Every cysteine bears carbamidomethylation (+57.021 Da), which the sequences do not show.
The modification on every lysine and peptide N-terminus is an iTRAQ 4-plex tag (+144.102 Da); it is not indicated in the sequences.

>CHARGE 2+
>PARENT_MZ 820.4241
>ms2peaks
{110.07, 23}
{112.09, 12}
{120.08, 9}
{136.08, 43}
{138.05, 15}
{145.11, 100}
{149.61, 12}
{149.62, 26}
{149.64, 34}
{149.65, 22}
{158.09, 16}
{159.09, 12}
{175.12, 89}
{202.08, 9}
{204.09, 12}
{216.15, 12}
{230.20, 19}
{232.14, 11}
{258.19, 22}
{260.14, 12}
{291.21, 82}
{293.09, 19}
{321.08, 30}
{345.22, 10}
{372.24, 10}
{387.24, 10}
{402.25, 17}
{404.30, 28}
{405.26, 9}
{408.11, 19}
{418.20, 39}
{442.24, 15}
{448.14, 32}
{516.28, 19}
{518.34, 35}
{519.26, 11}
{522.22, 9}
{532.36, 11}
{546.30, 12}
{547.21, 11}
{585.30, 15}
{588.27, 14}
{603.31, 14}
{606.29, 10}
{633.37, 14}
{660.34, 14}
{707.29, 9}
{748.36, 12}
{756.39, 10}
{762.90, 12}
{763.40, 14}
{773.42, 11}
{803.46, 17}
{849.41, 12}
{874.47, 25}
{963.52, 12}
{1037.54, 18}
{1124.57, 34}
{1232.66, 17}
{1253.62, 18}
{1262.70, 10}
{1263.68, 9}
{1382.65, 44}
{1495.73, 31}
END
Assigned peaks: 112.09 imm R-NH3, 136.08 imm Y, 145.11 cleaved tag, 158.09 y1-NH3, 175.12 y1, 230.20 a1, 232.14 y2, 258.19 b1, 345.22 y3, 387.24 b2, 442.24 y4-NH3, 516.28 b3, 546.30 y5, 585.30 b4-H2O, 603.31 b4, 660.34 y6, 748.36 b5-H2O, 756.39 y7-NH3, 773.42 y7, 849.41 b6-H2O, 874.47 y8, 1037.54 y9, 1124.57 y10, 1253.62 y11, 1382.65 y12
Proposed peptides:
1) IEESYTLNSNLGR, probability 99%
PTMs: only the fixed ones
Chemical formula: C67[13C]3H114N19[15N]O25
Calculated mass: 1638.8335 Da
Error: +0.1 ppm
Share of listed intensity explained: 45%
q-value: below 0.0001
Order not fixed by the main ion series: S9-N10

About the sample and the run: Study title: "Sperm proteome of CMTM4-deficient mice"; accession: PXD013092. The sample was sourced from Mus musculus. The sample: material: sperm; itraq mix: Cmtm4 knockout and wild type. Digested with trypsin. MS instrument: Q Exactive.